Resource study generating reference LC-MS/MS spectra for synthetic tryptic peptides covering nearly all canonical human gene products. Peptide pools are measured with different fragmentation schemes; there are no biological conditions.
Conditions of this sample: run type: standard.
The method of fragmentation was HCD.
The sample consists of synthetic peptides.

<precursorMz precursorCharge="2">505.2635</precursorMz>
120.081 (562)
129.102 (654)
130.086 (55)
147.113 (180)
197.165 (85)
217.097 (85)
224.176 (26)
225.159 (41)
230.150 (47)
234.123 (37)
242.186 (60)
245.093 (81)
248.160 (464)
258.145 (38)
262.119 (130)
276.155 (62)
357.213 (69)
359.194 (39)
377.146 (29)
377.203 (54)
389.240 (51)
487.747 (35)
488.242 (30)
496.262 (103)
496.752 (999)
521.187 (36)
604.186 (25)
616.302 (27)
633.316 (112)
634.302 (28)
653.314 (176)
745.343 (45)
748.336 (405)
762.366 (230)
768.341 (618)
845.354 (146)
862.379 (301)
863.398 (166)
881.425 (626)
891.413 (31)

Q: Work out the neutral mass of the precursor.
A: It comes to 1008.512 Da, via (m/z − 1.00728) × 2.

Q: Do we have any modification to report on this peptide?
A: No.

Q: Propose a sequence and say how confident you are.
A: {"KLDFEETK": "99%"}

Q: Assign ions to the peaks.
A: 496.752 -> prec-NH3++, 129.102 -> y1-H2O, 881.425 -> y7, 768.341 -> y6, 120.081 -> immonium F, 248.160 -> y2, 762.366 -> b6, 147.113 -> y1, 653.314 -> y5, 496.262 -> prec-H2O++, 357.213 -> b3, 242.186 -> b2, 130.086 -> y1-NH3, 377.203 -> y3, 230.150 -> y2-H2O, 745.343 -> b6-NH3, 225.159 -> b2-NH3, 359.194 -> y3-H2O, 521.187 -> int DFEE, 616.302 -> b5-NH3, 224.176 -> b2-H2O

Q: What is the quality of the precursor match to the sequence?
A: The calculated m/z equals 505.2637; accordingly, the error equals -0.3 ppm.

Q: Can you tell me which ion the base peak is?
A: Peak at m/z 496.752, assigned prec-NH3++: the whole peptide after loss of ammonia.